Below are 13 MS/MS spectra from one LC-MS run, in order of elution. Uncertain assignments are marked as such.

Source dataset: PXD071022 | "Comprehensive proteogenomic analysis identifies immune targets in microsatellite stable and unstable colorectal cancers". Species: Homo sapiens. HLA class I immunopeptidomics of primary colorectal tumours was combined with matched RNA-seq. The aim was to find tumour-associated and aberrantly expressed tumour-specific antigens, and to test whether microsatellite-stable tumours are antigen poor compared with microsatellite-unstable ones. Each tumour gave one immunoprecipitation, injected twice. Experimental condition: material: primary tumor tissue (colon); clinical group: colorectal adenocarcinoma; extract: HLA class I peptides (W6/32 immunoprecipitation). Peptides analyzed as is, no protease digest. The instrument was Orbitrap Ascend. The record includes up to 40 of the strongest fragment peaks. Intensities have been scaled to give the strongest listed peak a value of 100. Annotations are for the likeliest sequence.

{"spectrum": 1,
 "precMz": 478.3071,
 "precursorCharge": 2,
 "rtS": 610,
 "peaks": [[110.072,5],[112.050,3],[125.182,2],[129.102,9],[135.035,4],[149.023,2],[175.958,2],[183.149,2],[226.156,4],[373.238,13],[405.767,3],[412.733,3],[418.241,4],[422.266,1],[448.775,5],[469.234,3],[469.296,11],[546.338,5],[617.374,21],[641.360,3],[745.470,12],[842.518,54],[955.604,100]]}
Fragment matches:
mz,ion
183.15,a2
226.16,internal PK
373.24,y7++
418.24,y4
546.34,y5
617.37,y6
745.47,y7
842.52,y8
955.60,precursor
Possible peptides:
1. LPKAKTRAA (prob. 98%)
Chemical formula: C42H78N14O11
Bonds covered: 5 of 8
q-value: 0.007
Stretches of unproven order: T6-A9

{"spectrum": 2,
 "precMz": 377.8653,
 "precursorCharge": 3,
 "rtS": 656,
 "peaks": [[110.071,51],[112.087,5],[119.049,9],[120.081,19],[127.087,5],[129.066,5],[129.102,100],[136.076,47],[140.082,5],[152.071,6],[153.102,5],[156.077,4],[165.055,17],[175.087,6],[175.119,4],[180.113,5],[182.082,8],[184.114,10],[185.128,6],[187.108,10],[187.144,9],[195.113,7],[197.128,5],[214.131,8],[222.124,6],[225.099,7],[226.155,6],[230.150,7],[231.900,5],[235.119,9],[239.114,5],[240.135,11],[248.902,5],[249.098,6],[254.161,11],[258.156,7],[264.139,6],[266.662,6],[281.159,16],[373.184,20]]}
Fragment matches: none
Possible peptides: no peptide assigned

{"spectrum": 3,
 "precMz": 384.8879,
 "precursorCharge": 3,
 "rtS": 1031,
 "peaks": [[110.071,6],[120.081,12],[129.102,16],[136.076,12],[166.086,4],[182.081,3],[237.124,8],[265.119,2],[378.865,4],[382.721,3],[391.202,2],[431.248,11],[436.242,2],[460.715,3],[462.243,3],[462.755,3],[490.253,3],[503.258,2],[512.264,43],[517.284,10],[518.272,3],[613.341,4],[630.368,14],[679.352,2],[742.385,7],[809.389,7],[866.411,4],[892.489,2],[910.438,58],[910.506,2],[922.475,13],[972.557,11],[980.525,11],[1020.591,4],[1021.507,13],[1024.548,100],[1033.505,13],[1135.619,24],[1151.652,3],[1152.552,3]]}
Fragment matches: none
Possible peptides: none found

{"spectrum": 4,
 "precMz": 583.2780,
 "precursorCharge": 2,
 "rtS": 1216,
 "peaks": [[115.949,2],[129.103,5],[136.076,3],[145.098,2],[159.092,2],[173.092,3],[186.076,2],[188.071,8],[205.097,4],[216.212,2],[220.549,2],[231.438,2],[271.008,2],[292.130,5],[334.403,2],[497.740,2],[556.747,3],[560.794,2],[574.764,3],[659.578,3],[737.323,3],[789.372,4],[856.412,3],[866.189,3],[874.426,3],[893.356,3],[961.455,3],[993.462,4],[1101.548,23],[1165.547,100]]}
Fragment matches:
mz,ion
145.10,a2
159.09,immonium W
173.09,b2
205.10,y1
292.13,y2
574.76,precursor-NH3++
856.41,b8-H2O
874.43,b8
961.46,b9
993.46,y8
1165.55,precursor
Possible peptides:
1. TAKKDSDQSW (prob. 85%)
Chemical formula: C49H76N14O19
Bonds covered: 3 of 9
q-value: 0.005
Stretches of unproven order: T1-A2, K3-Q8

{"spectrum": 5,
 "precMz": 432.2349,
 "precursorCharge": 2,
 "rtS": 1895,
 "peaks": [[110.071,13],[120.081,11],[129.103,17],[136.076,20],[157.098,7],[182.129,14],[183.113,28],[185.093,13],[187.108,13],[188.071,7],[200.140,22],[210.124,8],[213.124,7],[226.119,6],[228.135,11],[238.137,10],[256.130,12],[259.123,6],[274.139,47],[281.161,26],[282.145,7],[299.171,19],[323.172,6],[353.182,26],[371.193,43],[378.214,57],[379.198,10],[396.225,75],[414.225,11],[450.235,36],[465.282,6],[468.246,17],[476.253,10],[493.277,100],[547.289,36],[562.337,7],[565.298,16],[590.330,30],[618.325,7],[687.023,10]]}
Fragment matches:
mz,ion
157.10,internal PS-CO
185.09,internal PS
200.14,a2
210.12,b2-H2O
228.14,b2
256.13,y3-H2O
274.14,y3
281.16,b3-H2O
282.15,b3-NH3
299.17,b3
353.18,y4-H2O
371.19,y4
378.21,b4-H2O
379.20,b4-NH3
396.23,b4
450.24,y5-H2O
465.28,a5
468.25,y5
476.25,b5-NH3
493.28,b5
547.29,y6-H2O
562.34,a6
565.30,y6
590.33,b6
618.33,y7-H2O
Possible peptides:
1. QVAPPPPSA (prob. 95%)
Chemical formula: C39H62N10O12
Bonds covered: 5 of 8
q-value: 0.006
Stretches of unproven order: Q1-V2, P7-A9

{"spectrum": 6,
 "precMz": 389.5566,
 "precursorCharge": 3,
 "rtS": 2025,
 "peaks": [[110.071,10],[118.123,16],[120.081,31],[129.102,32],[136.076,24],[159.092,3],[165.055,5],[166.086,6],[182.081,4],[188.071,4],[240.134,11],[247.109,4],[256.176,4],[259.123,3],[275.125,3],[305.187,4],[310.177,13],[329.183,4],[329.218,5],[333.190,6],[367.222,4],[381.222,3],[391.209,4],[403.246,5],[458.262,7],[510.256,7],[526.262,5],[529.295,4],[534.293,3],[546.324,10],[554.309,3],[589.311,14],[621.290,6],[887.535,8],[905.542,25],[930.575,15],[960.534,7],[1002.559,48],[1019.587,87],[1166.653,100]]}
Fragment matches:
mz,ion
120.08,b2-NH3++
166.09,y1
256.18,b2
403.25,b3
887.54,b7
1166.65,precursor
Possible peptides:
1. RVFATRRNF (prob. 70%)
Another precursor seems to contribute: KSLEAQAEKY/3 at m/z 389.54, with y1 182.08, y2 310.18, b3 329.22, b4 458.26, y4 510.26, b5 529.30

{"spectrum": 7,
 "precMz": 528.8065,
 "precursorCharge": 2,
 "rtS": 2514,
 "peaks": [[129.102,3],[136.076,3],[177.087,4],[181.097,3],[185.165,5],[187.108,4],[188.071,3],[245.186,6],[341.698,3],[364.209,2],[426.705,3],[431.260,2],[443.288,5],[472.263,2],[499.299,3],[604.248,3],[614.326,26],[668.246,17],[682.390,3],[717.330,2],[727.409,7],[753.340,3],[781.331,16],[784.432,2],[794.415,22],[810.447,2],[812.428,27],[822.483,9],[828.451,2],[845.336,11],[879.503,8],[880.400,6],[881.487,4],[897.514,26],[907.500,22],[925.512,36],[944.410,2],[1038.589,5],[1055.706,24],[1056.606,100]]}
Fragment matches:
mz,ion
245.19,y2
443.29,y4
499.30,b4
614.33,b5
784.43,a7
794.42,b7-H2O
812.43,b7
897.51,a8
907.50,b8-H2O
925.51,b8
1056.61,precursor
Possible peptides:
1. VRKDDPTLL (prob. 75%)
2. LSAARDPTLL (prob. 5%)

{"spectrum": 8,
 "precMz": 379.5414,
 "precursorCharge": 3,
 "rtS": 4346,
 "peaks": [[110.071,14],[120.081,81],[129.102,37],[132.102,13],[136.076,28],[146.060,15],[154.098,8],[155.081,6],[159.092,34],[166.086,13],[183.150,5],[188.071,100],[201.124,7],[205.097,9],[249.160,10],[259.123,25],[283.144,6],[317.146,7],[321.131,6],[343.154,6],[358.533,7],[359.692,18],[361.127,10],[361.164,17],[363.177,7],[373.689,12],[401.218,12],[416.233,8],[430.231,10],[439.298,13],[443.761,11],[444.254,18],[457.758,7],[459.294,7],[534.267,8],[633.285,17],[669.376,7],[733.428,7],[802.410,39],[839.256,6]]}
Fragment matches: none
Possible peptides: unknown

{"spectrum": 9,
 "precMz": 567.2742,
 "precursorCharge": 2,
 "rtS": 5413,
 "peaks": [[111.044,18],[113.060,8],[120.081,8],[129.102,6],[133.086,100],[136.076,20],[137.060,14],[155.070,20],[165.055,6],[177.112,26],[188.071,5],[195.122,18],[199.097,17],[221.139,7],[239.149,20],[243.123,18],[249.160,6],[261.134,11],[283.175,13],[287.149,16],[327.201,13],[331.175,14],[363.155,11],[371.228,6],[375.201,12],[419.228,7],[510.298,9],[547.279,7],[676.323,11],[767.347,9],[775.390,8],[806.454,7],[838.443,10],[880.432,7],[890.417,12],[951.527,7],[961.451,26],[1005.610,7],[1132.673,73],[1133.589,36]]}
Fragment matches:
mz,ion
547.28,y3
676.32,y4
775.39,y5
890.42,y6
961.45,y7
Possible peptides:
1. ATADVEWRW (prob. 90%)
Chemical formula: C52H72N14O15
Bonds covered: 5 of 8
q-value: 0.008
Stretches of unproven order: A1-T2, W7-W9

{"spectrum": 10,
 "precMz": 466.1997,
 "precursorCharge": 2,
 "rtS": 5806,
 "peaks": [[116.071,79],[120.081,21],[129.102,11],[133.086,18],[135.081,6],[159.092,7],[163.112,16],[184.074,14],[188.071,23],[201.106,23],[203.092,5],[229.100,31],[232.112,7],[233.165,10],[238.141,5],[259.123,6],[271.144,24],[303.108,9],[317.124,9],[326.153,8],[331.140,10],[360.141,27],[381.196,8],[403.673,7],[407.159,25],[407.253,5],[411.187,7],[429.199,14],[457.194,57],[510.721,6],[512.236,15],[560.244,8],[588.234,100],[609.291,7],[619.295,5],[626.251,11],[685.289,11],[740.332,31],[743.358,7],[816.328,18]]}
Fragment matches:
mz,ion
116.07,y1
201.11,a2
229.10,b2
326.15,y3-H2O
360.14,b3
429.20,a4
457.19,b4
588.23,b5
685.29,b6
816.33,b7
Possible peptides:
1. MPMPMPMP (prob. 90%)
Chemical formula: C40H66N8O9S4
Bonds covered: 6 of 7
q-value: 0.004
Stretches of unproven order: M1-P2

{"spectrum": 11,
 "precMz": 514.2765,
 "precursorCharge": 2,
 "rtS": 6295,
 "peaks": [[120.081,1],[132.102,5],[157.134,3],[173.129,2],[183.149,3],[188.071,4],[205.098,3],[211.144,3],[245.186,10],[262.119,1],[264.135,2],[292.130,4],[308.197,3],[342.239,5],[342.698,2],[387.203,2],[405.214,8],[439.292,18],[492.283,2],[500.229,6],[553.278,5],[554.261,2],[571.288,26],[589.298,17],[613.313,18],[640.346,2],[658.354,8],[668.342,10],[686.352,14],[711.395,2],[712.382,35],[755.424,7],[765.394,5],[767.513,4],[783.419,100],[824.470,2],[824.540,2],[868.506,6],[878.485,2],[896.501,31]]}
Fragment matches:
mz,ion
205.10,y1
292.13,y2
571.29,y5-H2O
589.30,y5
Possible peptides:
1. [Gln->pyro-Glu]-QTILSLPSW (prob. 25%)
2. TRTDPPDLL (prob. 15%)
Another precursor seems to contribute: QYLPSPPLL/2 at m/z 514.30, with y1 132.10, y2 245.19, y3 342.24, b3 405.21, y4 439.29, b6 686.35

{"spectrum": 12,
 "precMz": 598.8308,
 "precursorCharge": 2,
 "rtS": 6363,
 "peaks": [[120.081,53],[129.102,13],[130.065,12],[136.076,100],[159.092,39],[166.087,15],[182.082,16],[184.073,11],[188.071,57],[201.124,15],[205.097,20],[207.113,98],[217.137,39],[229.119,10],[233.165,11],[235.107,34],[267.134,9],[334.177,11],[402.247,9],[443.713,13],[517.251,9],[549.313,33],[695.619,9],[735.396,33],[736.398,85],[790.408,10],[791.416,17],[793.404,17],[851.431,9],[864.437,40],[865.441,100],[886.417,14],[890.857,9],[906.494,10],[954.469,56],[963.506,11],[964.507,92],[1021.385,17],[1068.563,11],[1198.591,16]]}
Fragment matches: none
Possible peptides: unassigned

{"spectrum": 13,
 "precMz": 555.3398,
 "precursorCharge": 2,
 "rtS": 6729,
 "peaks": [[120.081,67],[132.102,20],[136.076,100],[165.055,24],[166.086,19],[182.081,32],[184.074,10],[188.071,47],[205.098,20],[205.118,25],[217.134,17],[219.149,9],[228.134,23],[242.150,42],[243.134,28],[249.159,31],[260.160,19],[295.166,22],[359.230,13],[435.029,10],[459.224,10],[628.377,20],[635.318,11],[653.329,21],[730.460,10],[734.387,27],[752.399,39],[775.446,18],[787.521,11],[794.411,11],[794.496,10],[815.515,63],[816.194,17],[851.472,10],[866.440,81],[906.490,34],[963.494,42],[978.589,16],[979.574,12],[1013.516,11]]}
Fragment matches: none
Possible peptides: none found